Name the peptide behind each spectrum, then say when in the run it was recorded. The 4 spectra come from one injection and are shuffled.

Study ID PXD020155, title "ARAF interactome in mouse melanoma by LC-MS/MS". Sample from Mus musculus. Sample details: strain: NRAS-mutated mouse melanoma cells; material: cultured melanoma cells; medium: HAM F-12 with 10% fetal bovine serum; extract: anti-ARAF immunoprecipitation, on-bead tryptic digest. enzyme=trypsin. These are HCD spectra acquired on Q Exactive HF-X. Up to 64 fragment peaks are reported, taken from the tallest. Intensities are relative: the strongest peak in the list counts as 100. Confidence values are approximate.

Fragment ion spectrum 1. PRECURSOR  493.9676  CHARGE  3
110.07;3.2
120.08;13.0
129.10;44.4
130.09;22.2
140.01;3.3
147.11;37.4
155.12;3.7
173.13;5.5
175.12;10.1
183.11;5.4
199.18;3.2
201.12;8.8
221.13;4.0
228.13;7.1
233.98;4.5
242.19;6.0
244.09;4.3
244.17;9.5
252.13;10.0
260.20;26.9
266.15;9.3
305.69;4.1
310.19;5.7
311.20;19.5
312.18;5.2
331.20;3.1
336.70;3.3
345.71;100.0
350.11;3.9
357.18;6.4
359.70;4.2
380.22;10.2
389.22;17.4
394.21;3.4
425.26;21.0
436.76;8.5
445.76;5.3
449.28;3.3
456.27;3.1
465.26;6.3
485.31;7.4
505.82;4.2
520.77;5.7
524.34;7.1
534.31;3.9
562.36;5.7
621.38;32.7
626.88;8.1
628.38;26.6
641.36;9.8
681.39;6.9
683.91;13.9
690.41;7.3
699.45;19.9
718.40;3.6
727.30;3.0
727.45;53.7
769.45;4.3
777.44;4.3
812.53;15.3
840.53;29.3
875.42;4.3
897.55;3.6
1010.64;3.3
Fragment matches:
147.11  y1
244.17  y2
331.20  y3
641.36  y6
769.45  y7
897.55  y8
449.28  y8^2
1010.64  y9
505.82  y9^2
562.36  y10^2
626.88  y11^2
683.91  y12^2
228.13  b2
357.18  b3
129.10  y1-18
130.09  y1-17
312.18  y6-18^2
Assignment: INELIKKPNVSPK (prob. 99%)
tR = 31.4 min

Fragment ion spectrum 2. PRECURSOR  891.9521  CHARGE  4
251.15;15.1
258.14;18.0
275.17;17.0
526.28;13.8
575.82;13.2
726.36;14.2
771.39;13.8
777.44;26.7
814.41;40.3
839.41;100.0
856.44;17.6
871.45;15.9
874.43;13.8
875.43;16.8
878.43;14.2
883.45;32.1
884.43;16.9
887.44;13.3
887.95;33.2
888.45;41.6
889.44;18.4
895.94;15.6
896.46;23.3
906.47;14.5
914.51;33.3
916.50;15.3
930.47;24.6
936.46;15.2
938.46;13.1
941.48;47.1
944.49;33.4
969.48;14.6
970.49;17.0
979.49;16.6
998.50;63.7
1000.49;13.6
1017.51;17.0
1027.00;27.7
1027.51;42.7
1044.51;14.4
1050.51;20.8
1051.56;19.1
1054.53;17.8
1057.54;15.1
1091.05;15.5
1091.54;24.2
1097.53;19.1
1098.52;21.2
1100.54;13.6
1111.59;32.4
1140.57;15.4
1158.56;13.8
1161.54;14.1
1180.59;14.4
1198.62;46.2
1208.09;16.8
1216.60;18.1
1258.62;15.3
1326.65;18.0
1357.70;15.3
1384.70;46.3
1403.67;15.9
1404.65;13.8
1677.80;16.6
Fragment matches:
275.17  y2
777.44  y6
914.51  y7
1051.56  y8
526.28  y8^2
575.82  y9^2
726.36  y12^2
1677.80  y14
839.41  y14^2
969.48  y16^2
1027.00  y17^2
1091.05  y18^2
856.44  y21^3
998.50  b9
1111.59  b10
1198.62  b11
1384.70  b12
814.41  b14^2
887.95  b15^2
944.49  b16^2
1057.54  b18^2
1208.09  b21^2
884.43  b23^3
1054.53  b27^3
1097.53  b28^3
258.14  y2-17
1180.59  b11-18
887.44  p-18^4
888.45  b15^2+i
Assignment: VGALWREADLSWKDFLPEGEDVHHFLLEQK (prob. 99%)
tR = 85.1 min

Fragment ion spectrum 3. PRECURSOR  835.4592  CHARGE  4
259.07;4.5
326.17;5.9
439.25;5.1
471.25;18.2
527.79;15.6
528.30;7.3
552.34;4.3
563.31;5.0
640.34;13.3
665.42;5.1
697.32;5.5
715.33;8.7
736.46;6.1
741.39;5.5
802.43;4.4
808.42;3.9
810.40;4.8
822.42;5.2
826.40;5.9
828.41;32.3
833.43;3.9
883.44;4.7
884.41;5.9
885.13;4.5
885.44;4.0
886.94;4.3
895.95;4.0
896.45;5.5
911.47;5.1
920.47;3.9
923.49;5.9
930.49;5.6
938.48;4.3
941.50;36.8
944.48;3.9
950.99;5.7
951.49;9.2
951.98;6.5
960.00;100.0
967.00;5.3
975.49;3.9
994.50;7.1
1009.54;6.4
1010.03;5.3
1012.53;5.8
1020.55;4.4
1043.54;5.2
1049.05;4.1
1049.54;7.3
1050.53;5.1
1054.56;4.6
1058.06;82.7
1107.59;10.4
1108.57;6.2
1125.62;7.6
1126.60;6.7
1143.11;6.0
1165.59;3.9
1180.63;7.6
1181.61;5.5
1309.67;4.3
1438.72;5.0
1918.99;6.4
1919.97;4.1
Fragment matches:
802.43  y6
930.49  y7
1180.63  y9
1309.67  y10
1438.72  y11
833.43  y13^2
911.47  y15^2
1918.99  y16
960.00  y16^2
640.34  y16^3
1009.54  y17^2
1058.06  y18^2
1107.59  y19^2
1143.11  y20^2
715.33  b6
828.41  b7
941.50  b8
1125.62  b10
950.99  y16-18^2
951.49  y16-17^2
1049.05  y18-18^2
1049.54  y18-17^2
259.07  b2-18
326.17  b3-64
697.32  b6-18
810.40  b7-18
923.49  b8-18
439.25  IPLD internal
552.34  PLDLL internal
665.42  PLDLLL internal
Assignment: EM[Oxidation]IPLDLLLAVPVPGVNIEEHLQLRQEEK (prob. 99%)
tR = 99.1 min

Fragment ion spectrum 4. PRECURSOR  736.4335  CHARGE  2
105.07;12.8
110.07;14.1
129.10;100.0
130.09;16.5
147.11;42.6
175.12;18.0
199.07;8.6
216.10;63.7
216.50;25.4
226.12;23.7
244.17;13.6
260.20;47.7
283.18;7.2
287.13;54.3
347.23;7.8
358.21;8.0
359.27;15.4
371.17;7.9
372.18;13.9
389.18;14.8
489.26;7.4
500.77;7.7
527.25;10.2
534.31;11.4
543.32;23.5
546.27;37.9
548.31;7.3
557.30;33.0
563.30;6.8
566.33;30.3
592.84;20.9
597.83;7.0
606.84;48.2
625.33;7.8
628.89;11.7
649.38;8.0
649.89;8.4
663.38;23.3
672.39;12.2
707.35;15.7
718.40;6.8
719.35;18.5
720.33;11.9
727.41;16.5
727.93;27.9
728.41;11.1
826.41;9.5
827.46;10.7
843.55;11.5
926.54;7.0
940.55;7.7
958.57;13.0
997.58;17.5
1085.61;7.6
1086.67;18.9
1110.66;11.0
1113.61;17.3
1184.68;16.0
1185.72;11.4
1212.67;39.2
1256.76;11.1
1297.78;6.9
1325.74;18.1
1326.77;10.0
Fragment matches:
147.11  y1
260.20  y2
359.27  y3
843.55  y8
958.57  y9
1086.67  y10
1185.72  y11
1256.76  y12
628.89  y12^2
216.10  b2
287.13  b3
500.77  b10^2
1113.61  b11
557.30  b11^2
1212.67  b12
606.84  b12^2
1325.74  b13
663.38  b13^2
129.10  y1-18
130.09  y1-17
940.55  y9-18
199.07  b2-17
548.31  b11-18^2
597.83  b12-18^2
1085.61  a11
1184.68  a12
727.41  p-18^2
727.93  p-17^2
Assignment: SQAVKDRAGSIVLK (prob. 99%)
tR = 27.7 min